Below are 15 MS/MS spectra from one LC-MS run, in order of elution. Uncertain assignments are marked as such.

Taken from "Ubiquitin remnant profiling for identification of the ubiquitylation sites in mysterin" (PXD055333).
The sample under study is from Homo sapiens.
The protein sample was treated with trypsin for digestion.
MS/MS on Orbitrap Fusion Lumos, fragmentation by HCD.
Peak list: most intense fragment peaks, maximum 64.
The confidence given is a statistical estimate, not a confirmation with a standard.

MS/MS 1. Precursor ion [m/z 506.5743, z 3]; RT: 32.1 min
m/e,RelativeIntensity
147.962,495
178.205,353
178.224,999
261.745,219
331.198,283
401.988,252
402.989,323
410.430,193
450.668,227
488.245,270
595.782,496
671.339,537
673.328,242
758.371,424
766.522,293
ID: GTEETK[GG]SPENPSK - high
Peak assignments: 331.198 y3 +PSK | 671.339 y6 +PEN | 758.371 y7 +S

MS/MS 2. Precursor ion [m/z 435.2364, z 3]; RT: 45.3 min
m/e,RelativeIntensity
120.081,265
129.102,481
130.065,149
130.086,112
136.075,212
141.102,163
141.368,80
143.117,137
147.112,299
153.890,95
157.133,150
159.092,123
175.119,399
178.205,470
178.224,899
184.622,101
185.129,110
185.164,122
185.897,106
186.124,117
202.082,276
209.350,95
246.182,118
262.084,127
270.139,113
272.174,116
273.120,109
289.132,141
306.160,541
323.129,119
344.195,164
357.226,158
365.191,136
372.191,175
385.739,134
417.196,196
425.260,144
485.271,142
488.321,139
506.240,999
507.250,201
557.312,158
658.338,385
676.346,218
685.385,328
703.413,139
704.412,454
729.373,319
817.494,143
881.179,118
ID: KK[GG]WAGLAEMR - low; or K[GG]KWAGLAEMR - low
The doubt is over which residue is modified.
Peak assignments (best match): 175.119 y1 +R | 306.160 y2 +M | 506.240 y4 +AE | 676.346 y6 +GL | 186.124 b2^2 +KK[GG] | 685.385 b5 +WAG | 289.132 y2-NH3 | 417.196 y3-H2O | 658.338 y6-H2O | 729.373 y7-H2O | 365.191 y7-H2O^2 | 159.092 imm(W)

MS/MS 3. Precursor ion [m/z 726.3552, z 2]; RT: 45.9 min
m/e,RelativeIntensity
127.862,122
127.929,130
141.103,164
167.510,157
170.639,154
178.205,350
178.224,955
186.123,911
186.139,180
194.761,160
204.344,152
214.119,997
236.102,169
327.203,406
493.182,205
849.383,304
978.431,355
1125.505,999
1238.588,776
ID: NVIFEDEEK[GG]SK - moderate; or NVIFEDEEKSK[GG] - very low
The doubt is over which residue is modified.
Peak assignments (best match): 978.431 y7 | 1125.505 y8 +F | 1238.588 y9 +I | 214.119 b2 +NV | 327.203 b3 +I | 186.123 a2

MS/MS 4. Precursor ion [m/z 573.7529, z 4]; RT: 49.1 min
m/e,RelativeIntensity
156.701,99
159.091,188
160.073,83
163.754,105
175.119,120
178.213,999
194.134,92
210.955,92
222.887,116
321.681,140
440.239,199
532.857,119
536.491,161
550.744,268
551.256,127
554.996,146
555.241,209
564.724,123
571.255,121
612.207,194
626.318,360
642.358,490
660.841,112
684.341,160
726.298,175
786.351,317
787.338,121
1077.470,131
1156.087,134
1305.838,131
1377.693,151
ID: EK[GG]VFHTEDDQYC[Carbamidomethyl]WQHR - high
Peak assignments: 175.119 y1 +R | 440.239 y3 +QH | 626.318 y4 +W | 786.351 y5 +C[Carbamidomethyl] | 1077.470 y7 +QY | 550.744 b8^2 | 159.091 imm(W)

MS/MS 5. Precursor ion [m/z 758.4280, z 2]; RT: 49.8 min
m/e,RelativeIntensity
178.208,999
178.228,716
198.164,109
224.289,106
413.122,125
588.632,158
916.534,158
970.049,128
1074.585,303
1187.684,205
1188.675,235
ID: NTLISASQQLK[GG]AK - moderate; or NTLISASQQLKAK[GG] - very low
The doubt is over which residue is modified.
Peak assignments (best match): 916.534 y7 | 1074.585 y9 +SA | 1187.684 y10 +I

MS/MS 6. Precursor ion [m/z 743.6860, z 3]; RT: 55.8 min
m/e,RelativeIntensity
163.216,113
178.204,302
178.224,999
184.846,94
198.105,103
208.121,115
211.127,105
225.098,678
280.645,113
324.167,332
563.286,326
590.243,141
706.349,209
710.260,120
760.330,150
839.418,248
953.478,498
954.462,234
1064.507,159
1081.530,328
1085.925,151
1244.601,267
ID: SHVATC[Carbamidomethyl]SK[GG]YQNYIMEGVK - high
Peak assignments: 563.286 y5 | 953.478 y8 +NYI | 1081.530 y9 +Q | 1244.601 y10 +Y | 225.098 b2 +SH | 324.167 b3 +V | 198.105 b4^2 +A | 1064.507 y9-NH3

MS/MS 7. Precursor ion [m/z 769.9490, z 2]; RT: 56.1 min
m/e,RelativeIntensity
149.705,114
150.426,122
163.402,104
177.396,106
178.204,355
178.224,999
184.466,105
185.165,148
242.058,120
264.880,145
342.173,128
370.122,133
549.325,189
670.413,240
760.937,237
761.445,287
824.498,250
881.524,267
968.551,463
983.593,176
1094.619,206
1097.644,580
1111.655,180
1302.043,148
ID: QSIVQAK[GG]PLEIAK - high
Peak assignments: 670.413 y6 | 983.593 y8 +AK[GG] | 1111.655 y9 +Q | 1094.619 y9-NH3 | 760.937 p-H2O^2 | 761.445 p-NH3^2

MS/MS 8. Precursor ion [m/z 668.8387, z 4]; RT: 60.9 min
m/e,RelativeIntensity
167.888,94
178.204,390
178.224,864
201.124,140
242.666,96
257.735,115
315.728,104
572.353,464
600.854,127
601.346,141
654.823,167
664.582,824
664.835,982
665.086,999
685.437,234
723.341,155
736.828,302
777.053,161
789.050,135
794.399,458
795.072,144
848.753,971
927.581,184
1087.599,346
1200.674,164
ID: KYC[Carbamidomethyl]QRPC[Carbamidomethyl]DNLHLC[Carbamidomethyl]K[GG]LNLLGR - high
Peak assignments: 572.353 y5 | 685.437 y6 +L | 927.581 y7 +K[GG] | 1087.599 y8 +C[Carbamidomethyl] | 1200.674 y9 +L | 600.854 y9^2 | 794.399 y18^3 | 848.753 y19^3 +Y | 736.828 b11^2 | 664.582 p-NH3^4 | 664.835 p-NH3^4 M+1 | 665.086 p-NH3^4 M+2

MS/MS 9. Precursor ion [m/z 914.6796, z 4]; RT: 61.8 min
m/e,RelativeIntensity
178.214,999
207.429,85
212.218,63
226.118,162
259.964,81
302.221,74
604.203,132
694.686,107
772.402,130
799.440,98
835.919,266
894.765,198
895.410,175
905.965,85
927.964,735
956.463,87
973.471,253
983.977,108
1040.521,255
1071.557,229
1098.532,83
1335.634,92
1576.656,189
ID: KTQPSMVSNPGSC[Carbamidomethyl]SDPQPSPEMK[GG]PHSYLDAIR - low
Peak assignments: 1071.557 y9 | 835.919 y13^2 | 927.964 y15^2 +PS | 1040.521 y17^2 +PQ | 772.402 b7 | 973.471 b9 +SN | 1576.656 b15 | 956.463 b9-NH3 | 226.118 internal-QP | 604.203 internal-PGSC[Carbamidomethyl]SD

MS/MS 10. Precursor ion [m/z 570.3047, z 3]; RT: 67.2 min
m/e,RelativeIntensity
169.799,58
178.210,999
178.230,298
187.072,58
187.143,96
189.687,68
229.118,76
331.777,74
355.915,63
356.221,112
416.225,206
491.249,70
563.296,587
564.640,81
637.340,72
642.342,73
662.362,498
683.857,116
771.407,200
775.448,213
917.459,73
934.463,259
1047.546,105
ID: TK[GG]EQLGYIVFSGPR - high
Peak assignments: 416.225 y4 | 563.296 y5 +F | 662.362 y6 +V | 775.448 y7 +I | 771.407 b6 | 934.463 b7 +Y | 1047.546 b8 +I

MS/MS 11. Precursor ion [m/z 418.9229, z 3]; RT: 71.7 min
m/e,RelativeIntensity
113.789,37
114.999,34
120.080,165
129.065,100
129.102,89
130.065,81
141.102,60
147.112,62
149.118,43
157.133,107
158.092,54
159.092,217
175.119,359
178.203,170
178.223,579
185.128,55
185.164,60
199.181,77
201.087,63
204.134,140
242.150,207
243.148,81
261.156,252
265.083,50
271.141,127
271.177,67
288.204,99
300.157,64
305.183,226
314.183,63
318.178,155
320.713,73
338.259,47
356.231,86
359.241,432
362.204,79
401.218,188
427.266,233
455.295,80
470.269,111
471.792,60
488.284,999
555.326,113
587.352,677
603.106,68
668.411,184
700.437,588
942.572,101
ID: GALAK[GG]LVEAIR - very high
Peak assignments: 175.119 y1 +R | 288.204 y2 +I | 359.241 y3 +A | 488.284 y4 +E | 587.352 y5 +V | 700.437 y6 +L | 942.572 y7 +K[GG] | 471.792 y7^2 | 129.065 b2 +GA | 242.150 b3 +L | 555.326 b5 +AK[GG] | 668.411 b6 +L | 158.092 y1-NH3 | 271.177 y2-NH3 | 470.269 y4-H2O | 157.133 internal-AL-CO | 185.128 internal-AL | 201.087 internal-EA | 300.157 internal-VEA | 314.183 internal-AK[GG] | 356.231 internal-K[GG]L | 427.266 internal-LAK[GG] | 455.295 internal-K[GG]LV

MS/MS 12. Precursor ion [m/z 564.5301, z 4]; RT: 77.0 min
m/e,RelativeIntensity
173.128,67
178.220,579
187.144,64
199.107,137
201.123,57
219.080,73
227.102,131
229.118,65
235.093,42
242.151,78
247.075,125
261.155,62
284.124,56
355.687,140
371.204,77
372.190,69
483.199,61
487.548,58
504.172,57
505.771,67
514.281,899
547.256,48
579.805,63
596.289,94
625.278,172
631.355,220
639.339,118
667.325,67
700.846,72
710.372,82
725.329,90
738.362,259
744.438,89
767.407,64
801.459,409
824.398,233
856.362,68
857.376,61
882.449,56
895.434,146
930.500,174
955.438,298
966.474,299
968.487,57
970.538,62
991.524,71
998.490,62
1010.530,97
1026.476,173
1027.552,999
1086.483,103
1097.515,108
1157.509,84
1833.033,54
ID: AAVMHDILDMMPEGIK[GG]QNK - very high
Peak assignments: 261.155 y2 +NK | 631.355 y4 +K[GG]Q | 744.438 y5 +I | 801.459 y6 +G | 930.500 y7 +E | 1027.552 y8 +P | 514.281 y8^2 | 579.805 y9^2 +M | 242.151 b3 +AAV | 625.278 b6 +MHD | 738.362 b7 +I | 966.474 b9 +LD | 1097.515 b10 +M | 371.204 y3-H2O | 372.190 y3-NH3 | 1010.530 y8-NH3 | 505.771 y8-NH3^2 | 710.372 a7 | 199.107 internal-PE-CO | 201.123 internal-DI-CO | 219.080 internal-DM-CO | 227.102 internal-PE | 229.118 internal-DI | 247.075 internal-DM | 284.124 internal-PEG | 767.407 internal-PEGIK[GG]Q

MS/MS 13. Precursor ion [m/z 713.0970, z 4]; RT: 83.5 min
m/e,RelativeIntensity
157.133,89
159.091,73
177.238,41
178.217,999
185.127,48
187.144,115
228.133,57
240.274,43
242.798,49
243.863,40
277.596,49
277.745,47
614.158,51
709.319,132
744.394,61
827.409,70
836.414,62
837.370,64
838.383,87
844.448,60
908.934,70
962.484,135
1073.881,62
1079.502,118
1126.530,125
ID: IAWNLSWYHGSDNLLK[GG]QMNSETK - low
Peak assignments: 709.319 y6 | 837.370 y7 +Q | 1079.502 y8 +K[GG] | 1126.530 y18^2 | 185.127 b2 +IA | 157.133 a2 | 159.091 imm(W)

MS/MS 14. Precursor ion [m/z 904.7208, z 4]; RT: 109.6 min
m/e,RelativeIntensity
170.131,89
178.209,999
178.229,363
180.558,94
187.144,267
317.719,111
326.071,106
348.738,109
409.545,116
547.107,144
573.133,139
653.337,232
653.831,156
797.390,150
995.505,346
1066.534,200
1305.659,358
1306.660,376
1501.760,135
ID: TLQAAAFLDFLWHNMK[GG]LPVPAAAPTPWETHK - low
Peak assignments: 797.390 y6 | 995.505 y8 +PT | 1066.534 y9 +A | 1305.659 y12 +PAA | 653.337 y12^2 | 1501.760 y14 +PV | 187.144 a2 | 1306.660 y12 M+1

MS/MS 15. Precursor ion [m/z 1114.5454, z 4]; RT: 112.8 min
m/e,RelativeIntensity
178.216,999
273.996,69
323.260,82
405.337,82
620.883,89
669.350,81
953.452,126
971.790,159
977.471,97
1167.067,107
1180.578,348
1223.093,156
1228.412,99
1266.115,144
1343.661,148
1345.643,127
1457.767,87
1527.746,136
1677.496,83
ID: QAAK[GG]C[Carbamidomethyl]LLLASFDHC[Carbamidomethyl]DFPELLSPSNVAIYGGLC[Carbamidomethyl]ALATFDR - low
Peak assignments: 953.452 y8 | 1180.578 y11 +GGL | 1343.661 y12 +Y | 1527.746 y14 +AI | 1266.115 b21^2